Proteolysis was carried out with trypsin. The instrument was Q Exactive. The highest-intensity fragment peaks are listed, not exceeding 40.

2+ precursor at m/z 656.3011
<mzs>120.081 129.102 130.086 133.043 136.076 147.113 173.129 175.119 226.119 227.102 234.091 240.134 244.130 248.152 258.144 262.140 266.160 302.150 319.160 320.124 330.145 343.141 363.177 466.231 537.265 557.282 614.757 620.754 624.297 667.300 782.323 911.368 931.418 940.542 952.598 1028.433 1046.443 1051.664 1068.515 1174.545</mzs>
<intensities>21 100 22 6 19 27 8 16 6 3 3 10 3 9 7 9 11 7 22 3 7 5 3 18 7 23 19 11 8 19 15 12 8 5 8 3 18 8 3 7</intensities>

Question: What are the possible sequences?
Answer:
  HKDGSYSAFGDK, confident, 99%

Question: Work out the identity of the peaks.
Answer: 147.113 -> y1, 262.140 -> y2, 319.160 -> y3, 466.231 -> y4, 537.265 -> y5, 624.297 -> y6, 931.418 -> y9, 1046.443 -> y10, 1174.545 -> y11, 266.160 -> b2, 129.102 -> y1-H2O, 130.086 -> y1-NH3, 244.130 -> y2-H2O, 1028.433 -> y10-H2O, 248.152 -> b2-H2O, 363.177 -> b3-H2O, 320.124 -> internal FGD, 120.081 -> imm. F, 136.076 -> imm. Y

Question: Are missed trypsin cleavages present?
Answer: 1: after K2.

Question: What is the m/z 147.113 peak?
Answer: The signal at m/z 147.113 is annotated y1: the last residue (K), charge 1+.

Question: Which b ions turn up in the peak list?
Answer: b2.